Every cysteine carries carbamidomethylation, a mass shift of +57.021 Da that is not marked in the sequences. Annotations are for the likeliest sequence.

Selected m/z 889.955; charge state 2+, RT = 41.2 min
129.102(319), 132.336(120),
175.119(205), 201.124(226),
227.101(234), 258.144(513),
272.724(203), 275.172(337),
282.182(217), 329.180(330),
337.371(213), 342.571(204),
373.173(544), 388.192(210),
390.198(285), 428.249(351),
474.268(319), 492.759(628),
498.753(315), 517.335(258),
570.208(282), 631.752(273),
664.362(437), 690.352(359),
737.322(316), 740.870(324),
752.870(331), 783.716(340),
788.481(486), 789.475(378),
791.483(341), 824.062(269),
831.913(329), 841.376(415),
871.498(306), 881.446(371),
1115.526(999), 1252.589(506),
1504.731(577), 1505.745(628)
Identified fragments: y(2) 275.172 | y(3) 390.198 | y(9) 1115.526 | y(10) 1252.589 | b(4) 428.249 | b(13) 1504.731 | b(13)++ 752.870 | y(1)-H2O 129.102 | y(2)-NH3 258.144 | y(3)-NH3 373.173 | y(14)-NH3++ 831.913 | b(3)-H2O 282.182 | prec-NH3++ 881.446 | internal-SLQ 329.180 | b(13) 13C 1505.745
First choice: VSLQVHPDRVEEDQK [highly likely]
PTMs: none
Chemical formula: C75H123N23O27
Backbone bonds with an ion: 5 of 14
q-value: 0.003
From protein: DnaJ homolog subfamily C member 9 (Dnajc9, Q91WN1)
Neutral mass: 1777.895 Da

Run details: Sample origin: Mus musculus. Sample conditions: material: retina; genotype: wild type; health: healthy; time: postnatal day 38; setting: dark rearing to postnatal day 28, then cyclic light rearing for 9 days; sex: female. Protease used: trypsin. The peptide ions were fragmented by HCD; the mass spectrometer was Q Exactive.